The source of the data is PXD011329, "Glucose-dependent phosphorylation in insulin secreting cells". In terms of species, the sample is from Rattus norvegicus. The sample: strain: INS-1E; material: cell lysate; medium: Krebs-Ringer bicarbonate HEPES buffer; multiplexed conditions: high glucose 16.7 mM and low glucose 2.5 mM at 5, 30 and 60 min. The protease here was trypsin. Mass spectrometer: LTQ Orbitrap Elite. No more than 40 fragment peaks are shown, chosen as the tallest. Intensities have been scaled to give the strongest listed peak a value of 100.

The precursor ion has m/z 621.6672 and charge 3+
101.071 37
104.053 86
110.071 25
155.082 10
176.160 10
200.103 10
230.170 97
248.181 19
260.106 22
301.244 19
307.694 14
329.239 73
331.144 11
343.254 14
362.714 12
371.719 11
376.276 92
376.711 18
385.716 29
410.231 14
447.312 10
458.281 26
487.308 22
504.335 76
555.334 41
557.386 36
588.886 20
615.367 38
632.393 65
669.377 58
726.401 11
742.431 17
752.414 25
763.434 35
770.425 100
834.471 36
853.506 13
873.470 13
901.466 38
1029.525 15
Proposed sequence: (+229.16)-VPENTMQAMQQK(+229.16) (very high)
Molecular formula: C73[13C]8H137N19[15N]2O24S2; Calculated monoisotopic mass: 1861.9796 Da; Error: +0.1 ppm; Measured neutral mass: 1861.980 Da; Order taken from the database: P2-E3
What each peak is: 770.43 = b5 | 230.17 = cleaved tag | 376.28 = y1 | 104.05 = Imm-M | 504.34 = y2 | 329.24 = b1 | 632.39 = y3 | 669.38 = b4 | 555.33 = b3 | 615.37 = y3-NH3 | 901.47 = b6 | 101.07 = Imm-Q | 834.47 = y5 | 763.43 = y4 | 752.41 = b5-H2O | 260.11 = int(MQ) | 487.31 = y2-NH3 | 301.24 = a1 | 742.43 = a5 | 1029.53 = b7 | 873.47 = a6 | 331.14 = int(MQA) | 200.10 = int(QA)